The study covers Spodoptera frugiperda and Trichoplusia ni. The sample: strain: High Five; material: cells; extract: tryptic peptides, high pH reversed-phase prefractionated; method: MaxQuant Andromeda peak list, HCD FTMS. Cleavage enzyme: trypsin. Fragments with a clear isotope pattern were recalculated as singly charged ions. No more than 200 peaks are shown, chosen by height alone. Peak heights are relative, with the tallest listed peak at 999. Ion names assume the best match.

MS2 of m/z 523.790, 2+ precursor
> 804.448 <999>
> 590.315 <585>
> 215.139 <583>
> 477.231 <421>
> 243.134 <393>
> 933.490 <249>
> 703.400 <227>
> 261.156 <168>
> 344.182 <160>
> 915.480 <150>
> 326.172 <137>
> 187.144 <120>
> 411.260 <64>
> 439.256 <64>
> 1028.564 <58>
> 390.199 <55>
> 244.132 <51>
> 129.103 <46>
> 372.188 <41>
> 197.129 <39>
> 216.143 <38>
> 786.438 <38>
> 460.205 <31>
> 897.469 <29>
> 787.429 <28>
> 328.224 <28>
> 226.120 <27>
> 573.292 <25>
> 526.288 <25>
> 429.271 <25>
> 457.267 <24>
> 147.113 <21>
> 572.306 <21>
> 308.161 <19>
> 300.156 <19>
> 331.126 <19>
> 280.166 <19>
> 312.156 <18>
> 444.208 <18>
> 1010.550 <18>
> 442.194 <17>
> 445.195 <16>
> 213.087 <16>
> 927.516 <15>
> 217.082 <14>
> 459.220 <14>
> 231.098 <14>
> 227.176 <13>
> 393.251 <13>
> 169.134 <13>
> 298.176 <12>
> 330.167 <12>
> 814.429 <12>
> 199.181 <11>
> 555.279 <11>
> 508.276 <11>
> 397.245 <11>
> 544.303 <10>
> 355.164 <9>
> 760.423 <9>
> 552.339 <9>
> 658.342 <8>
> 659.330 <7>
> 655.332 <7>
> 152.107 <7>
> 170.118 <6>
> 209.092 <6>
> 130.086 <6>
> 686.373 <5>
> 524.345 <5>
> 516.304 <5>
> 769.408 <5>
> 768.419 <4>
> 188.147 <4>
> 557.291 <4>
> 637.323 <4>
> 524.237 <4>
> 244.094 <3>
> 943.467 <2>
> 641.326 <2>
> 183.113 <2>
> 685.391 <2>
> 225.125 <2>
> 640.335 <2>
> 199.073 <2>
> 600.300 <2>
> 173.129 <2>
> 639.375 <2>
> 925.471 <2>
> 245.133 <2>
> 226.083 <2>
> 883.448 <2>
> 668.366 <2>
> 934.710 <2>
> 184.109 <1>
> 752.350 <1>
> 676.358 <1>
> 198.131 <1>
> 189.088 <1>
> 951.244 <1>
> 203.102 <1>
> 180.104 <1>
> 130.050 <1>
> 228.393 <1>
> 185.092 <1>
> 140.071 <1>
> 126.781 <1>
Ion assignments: y1 +K 147.113; y2 +N 261.156; y3 +E 390.199; y4 +S 477.231; y5 +I 590.315; y6 +I 703.400; y7 +T 804.448; y8 +E 933.490; b2 +LE 243.134; b3 +T 344.182; b4 +I 457.267; y1-H2O 129.103; y1-NH3 130.086; y2-NH3 244.132; y3-H2O 372.188; y4-H2O 459.220; y4-NH3 460.205; y5-H2O 572.306; y5-NH3 573.292; y6-H2O 685.391; y6-NH3 686.373; y7-NH3 787.429; y8-H2O 915.480; b2-H2O 225.125; b3-H2O 326.172; b4-H2O 439.256; b5-H2O 552.339; b6-H2O 639.375; b7-H2O 768.419; b8-NH3 883.448; a2 215.139; a4 429.271; int. SE-CO 189.088; int. SE-H2O 199.073; int. II-CO 199.181; int. ET-CO 203.102; int. ET-H2O 213.087; int. SE 217.082; int. EN-H2O 226.083; int. II 227.176; int. ET 231.098; int. EN 244.094; int. ISE-H2O 312.156; int. TII 328.224; int. ISE 330.167; int. SEN 331.126; int. ISEN 444.208; a2 M+1 216.143; y2-NH3 M+1 245.133
Candidates:
1) LETIISENK, probability 0.99
Mods: none; Chemical formula: C45H79N11O17; Theoretical neutral mass: 1045.5655 Da; Bond coverage: 8 of 8; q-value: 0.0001; Organism: Trichoplusia ni; Observed mass: 1045.565 Da; Residues whose order the peaks leave open: none